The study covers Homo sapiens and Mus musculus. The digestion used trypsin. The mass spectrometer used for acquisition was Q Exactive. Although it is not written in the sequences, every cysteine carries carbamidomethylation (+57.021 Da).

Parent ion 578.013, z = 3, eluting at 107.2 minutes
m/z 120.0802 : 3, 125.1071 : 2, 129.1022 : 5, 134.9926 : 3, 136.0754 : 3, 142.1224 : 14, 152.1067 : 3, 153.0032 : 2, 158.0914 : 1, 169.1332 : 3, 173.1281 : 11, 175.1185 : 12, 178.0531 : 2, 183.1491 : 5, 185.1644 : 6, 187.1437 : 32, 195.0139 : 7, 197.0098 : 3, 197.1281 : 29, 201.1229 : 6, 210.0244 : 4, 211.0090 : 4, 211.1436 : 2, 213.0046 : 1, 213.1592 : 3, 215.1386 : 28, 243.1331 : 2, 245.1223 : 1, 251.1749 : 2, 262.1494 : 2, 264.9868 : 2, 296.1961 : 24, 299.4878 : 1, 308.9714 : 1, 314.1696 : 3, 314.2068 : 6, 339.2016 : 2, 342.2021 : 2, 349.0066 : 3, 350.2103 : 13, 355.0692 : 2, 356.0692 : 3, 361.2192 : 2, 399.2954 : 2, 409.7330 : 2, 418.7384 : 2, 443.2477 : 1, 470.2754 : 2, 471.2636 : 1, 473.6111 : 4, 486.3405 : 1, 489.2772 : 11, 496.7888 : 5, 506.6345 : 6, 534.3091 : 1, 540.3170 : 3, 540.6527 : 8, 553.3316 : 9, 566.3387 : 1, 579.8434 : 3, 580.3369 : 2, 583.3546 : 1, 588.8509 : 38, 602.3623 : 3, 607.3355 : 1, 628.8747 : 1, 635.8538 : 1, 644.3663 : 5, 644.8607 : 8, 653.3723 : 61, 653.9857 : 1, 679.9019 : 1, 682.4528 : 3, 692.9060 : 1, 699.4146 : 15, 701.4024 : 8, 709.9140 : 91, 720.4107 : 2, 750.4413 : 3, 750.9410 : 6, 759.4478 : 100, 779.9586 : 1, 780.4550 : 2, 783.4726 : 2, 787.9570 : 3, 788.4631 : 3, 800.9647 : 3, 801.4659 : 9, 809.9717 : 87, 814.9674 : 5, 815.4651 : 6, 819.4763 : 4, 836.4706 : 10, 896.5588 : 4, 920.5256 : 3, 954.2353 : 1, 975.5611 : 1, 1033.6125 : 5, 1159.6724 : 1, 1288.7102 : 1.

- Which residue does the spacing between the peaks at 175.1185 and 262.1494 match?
  The difference is 87.0309, which corresponds to serine (S), residue mass 87.0320.

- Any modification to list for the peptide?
  No, nothing to report.

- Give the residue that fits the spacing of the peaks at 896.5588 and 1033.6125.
  The interval measures 137.0537 and matches histidine (H), residue mass 137.0589.

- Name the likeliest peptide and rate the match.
  ITVLEALRHPIQVSR (0.99)

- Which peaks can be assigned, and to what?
  158.0914 = y1-NH3; 173.1281 = int(TV-CO); 175.1185 = y1; 183.1491 = int(PI-CO); 185.1644 = int(VL-CO); 187.1437 = a2; 197.1281 = b2-H2O; 201.1229 = int(TV); 211.1436 = int(PI); 213.1592 = int(VL); 215.1386 = b2; 243.1331 = int(LE); 245.1223 = y2-NH3; 262.1494 = y2; 296.1961 = b3-H2O; 314.1696 = int(LEA); 314.2068 = b3; 339.2016 = int(PIQ); 342.2021 = int(VLE); 350.2103 = y6(2+); 361.2192 = y3; 409.7330 = y7-H2O(2+); 418.7384 = y7(2+); 443.2477 = int(TVLE); 471.2636 = y4-H2O; 473.6111 = y12(3+); 489.2772 = y4; 496.7888 = y8(2+); 506.6345 = y13(3+); 540.3170 = y14(3+); 553.3316 = y9(2+); 579.8434 = y10-H2O(2+); 580.3369 = y10-NH3(2+); 588.8509 = y10(2+); 602.3623 = y5; 644.3663 = y11-H2O(2+); 644.8607 = y11-NH3(2+); 653.3723 = y11(2+); 699.4146 = y6; 701.4024 = y12-NH3(2+); 709.9140 = y12(2+); 750.4413 = y13-H2O(2+); 750.9410 = y13-NH3(2+); 759.4478 = y13(2+); 800.9647 = y14-H2O(2+); 801.4659 = y14-NH3(2+); 809.9717 = y14(2+); 836.4706 = y7; 896.5588 = b8; 1033.6125 = b9; 1159.6724 = y10-NH3; 1288.7102 = y11-NH3